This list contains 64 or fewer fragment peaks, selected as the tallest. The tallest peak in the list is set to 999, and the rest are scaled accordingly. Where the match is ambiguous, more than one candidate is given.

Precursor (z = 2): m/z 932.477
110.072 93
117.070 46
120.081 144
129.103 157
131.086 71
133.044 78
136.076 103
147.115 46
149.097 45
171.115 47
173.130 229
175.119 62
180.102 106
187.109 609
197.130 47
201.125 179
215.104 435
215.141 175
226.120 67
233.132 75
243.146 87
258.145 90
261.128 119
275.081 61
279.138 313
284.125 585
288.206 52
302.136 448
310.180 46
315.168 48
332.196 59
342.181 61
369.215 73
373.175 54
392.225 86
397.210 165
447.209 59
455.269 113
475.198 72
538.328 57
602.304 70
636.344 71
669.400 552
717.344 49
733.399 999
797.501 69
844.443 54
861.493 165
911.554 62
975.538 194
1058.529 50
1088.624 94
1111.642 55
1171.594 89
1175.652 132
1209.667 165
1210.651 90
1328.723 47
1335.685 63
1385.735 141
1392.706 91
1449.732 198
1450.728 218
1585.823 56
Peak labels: F immonium = 120.08, C(cam) immonium = 133.04, int. LG = 171.12, int. SL-CO = 173.13, a2 = 187.11, int. SL = 201.13, b2 = 215.10, y2-CH4SO = 215.14, int. NK = 243.15, int. SLG = 258.15, y2-H2O = 261.13, int. GGC(cam) = 275.08, y2 = 279.14, b3-H2O = 284.13, b3 = 302.14, int. SLN = 315.17, int. PPF = 342.18, y3 = 392.23, b4-H2O = 397.21, int. PPFL = 455.27, int. C(cam)SLN = 475.20, int. PPFLM(ox) = 602.30, y5 = 636.34, y6-CH4SO = 669.40, y6 = 733.40, y7-CH4SO = 797.50, y7 = 861.49, y8 = 975.54, y9 = 1088.62, y10 = 1175.65, y11 = 1335.69, y13-CH4SO = 1385.74, y12 = 1392.71, y13 = 1449.73, y13 isotope = 1450.73, b15 = 1585.82
Putative peptide: DVSLGGC(cam)SLNKPPFLM(ox)L
Assignment confidence: confident, 99%
Alternatives: nothing close
Modifications: carbamidomethylation on C7 and oxidation on M16
Chemical formula: C82H134N20O25S2
Matched intensity: 79%
Bonds covered: 13 of 16
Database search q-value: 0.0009
Protein's organism: Homo sapiens
Precursor neutral mass: 1862.939 Da
Cleavage: one end was not made by the enzyme

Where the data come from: Source species: Homo sapiens. Conditions of this sample: material: integrin adhesion complexes from keratinocytes; time: 72 h culture; extract: DTBP-crosslinked integrin adhesion complex isolation, in-gel trypsin digestion. Peptides were generated by digestion with trypsin. Acquired on Q Exactive HF.